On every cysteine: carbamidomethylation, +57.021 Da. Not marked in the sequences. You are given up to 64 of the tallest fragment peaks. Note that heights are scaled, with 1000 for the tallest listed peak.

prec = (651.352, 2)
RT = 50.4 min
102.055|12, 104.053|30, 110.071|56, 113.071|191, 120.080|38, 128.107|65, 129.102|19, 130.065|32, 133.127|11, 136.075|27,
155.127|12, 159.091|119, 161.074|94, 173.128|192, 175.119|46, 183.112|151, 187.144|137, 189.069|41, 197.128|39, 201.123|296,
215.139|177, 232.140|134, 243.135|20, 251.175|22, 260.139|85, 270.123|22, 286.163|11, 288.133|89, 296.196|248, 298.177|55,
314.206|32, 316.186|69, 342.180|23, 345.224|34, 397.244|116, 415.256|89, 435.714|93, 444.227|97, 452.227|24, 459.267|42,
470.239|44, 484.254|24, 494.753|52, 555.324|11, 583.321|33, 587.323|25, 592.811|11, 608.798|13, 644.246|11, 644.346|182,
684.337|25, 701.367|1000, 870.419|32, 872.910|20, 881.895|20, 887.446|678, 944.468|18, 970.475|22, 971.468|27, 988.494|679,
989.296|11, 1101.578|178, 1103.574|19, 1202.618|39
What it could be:
  VTITWGGQNIGR [0.99]
Matched intensity: 85%
From protein: Filamin-A (FLNA, P21333)
Protein positions: 552-563
Neutral mass: 1300.689 Da
Interpreted peaks: immonium W at 159.091, a2+ at 173.128, y1+ at 175.119, b2-H2O+ at 183.112, int TI-CO at 187.144, int TI-H2O at 197.128, b2+ at 201.123, int TI at 215.139, y2+ at 232.140, int TW-CO at 260.139, int TW-H2O at 270.123, int TW at 288.133, b3-H2O+ at 296.196, int TIT-H2O at 298.177, b3+ at 314.206, int TIT at 316.186, y3+ at 345.224, b4-H2O+ at 397.244, b4+ at 415.256, y8-NH3++ at 435.714, y8++ at 444.227, y4+ at 459.267, y9++ at 494.753, b5-H2O+ at 583.321, y5+ at 587.323, y11-H2O++ at 592.811, y6+ at 644.346, y7-NH3+ at 684.337, y7+ at 701.367, y8-NH3+ at 870.419, y8+ at 887.446, y9-H2O+ at 970.475, y9-NH3+ at 971.468, y9+ at 988.494, y10+ at 1101.578, y11+ at 1202.618

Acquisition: Taxon: Homo sapiens. How were the ions fragmented? By HCD.